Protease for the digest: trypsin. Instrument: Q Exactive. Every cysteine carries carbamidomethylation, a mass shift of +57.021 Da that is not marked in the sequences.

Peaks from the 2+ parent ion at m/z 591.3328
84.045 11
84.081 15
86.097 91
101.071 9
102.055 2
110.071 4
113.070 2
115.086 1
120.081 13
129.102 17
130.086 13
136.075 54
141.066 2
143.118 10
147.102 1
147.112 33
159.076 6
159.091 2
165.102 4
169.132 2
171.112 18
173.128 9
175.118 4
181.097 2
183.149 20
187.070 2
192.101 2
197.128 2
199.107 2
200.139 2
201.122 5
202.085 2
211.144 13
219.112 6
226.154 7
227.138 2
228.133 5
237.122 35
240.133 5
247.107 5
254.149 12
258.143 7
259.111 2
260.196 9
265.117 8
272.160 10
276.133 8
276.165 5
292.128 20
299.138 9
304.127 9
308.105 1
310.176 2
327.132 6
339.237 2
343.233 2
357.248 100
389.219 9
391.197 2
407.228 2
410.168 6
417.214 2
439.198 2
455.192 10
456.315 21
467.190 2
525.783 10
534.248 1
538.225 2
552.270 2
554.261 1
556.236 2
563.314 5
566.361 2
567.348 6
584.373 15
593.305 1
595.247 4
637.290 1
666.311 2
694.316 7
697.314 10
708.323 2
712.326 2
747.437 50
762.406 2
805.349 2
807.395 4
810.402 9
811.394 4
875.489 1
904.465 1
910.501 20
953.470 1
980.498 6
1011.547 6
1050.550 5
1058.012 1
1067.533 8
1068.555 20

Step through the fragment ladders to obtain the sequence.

Precursor (2+) at m/z 591.3328: neutral mass 1180.651 Da.

y ladder (C-terminus first), start = water + proton (19.018):
y1 147.112: +128.094 = K
y2 260.196: +113.084 = L/I
y3 357.248: +97.052 = P
y4 456.315: +99.067 = V
y5 584.373: +128.058 = Q
y6 747.437: +163.064 = Y
y7 910.501: +163.064 = Y
y8 1011.547: +101.046 = T
Mass difference, last y ion to MH+: 170.11 = a gap that fits A + V, or G + L/I (order open)

We read the b series from the N-terminus, starting from a proton (1.007):
b2 171.112: +170.105 = a gap that fits A + V, or G + L/I (order open)
b3 272.160: +101.048 = T

Putting the steps together: (170.105 Da)TYYQVPLK. This is not a full sequence. Read L as L or I.

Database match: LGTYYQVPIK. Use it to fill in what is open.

LG weighs 170.106, for the gap of 170.105.
The peptide's calculated mass is 1180.649 Da.

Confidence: confident
Peak labels: {"84.05": "immonium Q-NH3", "84.08": "immonium K-NH3", "86.10": "immonium L/I", "101.07": "immonium Q", "129.10": "y1-H2O", "130.09": "y1-NH3", "136.08": "immonium Y", "141.07": "internal GT-H2O", "143.12": "a2", "147.11": "y1", "159.08": "internal GT", "169.13": "internal VP-CO", "171.11": "b2", "183.15": "internal PI-CO", "197.13": "internal VP", "200.14": "internal QV-CO", "211.14": "internal PI", "228.13": "internal QV", "237.12": "internal TY-CO", "247.11": "internal TY-H2O", "254.15": "b3-H2O", "260.20": "y2", "265.12": "internal TY", "272.16": "b3", "292.13": "internal YQ", "299.14": "internal YY-CO", "327.13": "internal YY", "339.24": "y3-H2O", "357.25": "y3", "391.20": "internal YQV", "417.21": "b4-H2O", "455.19": "internal YYQ", "456.32": "y4", "525.78": "y9-H2O++", "554.26": "internal YYQV", "556.24": "internal TYYQ", "567.35": "y5-NH3", "584.37": "y5", "747.44": "y6", "807.40": "b7-H2O", "910.50": "y7", "1011.55": "y8", "1050.55": "y9-H2O"}